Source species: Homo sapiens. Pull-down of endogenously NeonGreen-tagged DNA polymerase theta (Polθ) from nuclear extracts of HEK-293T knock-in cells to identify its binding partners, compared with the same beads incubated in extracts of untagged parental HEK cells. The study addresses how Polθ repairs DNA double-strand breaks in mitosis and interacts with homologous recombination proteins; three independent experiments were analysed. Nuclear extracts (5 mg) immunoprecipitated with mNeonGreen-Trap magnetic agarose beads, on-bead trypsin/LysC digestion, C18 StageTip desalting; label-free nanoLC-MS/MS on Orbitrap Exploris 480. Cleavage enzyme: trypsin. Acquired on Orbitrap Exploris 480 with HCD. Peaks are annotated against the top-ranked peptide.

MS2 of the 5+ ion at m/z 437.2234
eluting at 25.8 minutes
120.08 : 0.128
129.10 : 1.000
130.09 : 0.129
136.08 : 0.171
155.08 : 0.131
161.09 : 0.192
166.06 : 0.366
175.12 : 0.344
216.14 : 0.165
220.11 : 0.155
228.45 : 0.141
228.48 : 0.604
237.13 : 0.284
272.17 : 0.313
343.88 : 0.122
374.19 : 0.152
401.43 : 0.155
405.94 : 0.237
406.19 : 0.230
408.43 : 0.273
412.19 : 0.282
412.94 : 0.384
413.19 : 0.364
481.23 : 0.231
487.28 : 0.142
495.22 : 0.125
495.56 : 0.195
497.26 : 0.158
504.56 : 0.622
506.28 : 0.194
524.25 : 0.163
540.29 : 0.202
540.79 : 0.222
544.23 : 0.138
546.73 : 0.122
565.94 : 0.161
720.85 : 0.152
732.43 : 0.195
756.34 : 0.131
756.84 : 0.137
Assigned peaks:
120.08  imm. F
155.08  b2-18
175.12  y1
412.19  y7^2+
487.28  b5
497.26  y4
565.94  y15^3+
720.85  y12^2+
Rank 1: ATSKVPSAPHFVHPNDHANR 0.90
Molecular formula: C95H144N32O28 | Theoretical neutral mass: 2181.0828 Da | Bond coverage: 5 of 19 | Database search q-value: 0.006 | Source protein: Guanine nucleotide-binding protein-like 3-like protein (GNL3L, Q9NVN8) | Protein positions: 36-55 | Observed mass: 2181.081 Da | Stretches of unproven order: A1-V5, P6-A8, P9-H13, P14-D16, H17-N19